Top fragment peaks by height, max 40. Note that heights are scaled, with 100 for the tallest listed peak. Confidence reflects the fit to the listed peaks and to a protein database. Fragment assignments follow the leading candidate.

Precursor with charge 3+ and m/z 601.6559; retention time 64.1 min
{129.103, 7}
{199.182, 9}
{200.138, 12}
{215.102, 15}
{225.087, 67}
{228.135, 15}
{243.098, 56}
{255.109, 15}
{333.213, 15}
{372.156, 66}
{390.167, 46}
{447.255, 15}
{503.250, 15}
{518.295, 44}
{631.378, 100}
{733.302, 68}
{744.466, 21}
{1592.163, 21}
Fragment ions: 333.213: y3 +SVK, 447.255: y4 +N, 518.295: y5 +A, 631.378: y6 +L, 744.466: y7 +I, 243.098: b2 +[Delta:H(2)C(2)]-ES, 390.167: b3 +F, 503.250: b4 +L, 733.302: b6 +DD, 129.103: y1-H2O, 225.087: b2-H2O, 372.156: b3-H2O, 215.102: a2, 200.138: int. NL-CO, 228.135: int. NL
Proposed peptide: [Delta:H(2)C(2)]-ESFLDDVNLILANSVK (90%)
PTMs: an acetaldehyde adduct on the N-terminus
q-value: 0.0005
Observed mass: 1801.946 Da
Residues whose order the peaks leave open: E1-S2, V7-L9, S14-K16

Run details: The sample is from Homo sapiens. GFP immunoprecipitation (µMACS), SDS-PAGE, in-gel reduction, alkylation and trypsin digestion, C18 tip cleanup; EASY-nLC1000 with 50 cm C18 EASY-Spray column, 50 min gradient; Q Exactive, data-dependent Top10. Recorded for this sample: strain: Flp-In T-REx HEK293; material: cell lysate; genotype: stable expression of EGFP-CALCOCO1; treatment: bait: EGFP-CALCOCO1; extract: GFP immunoprecipitate. Digestion enzyme: trypsin. Peptides were fragmented with HCD and the spectra were recorded on Q Exactive.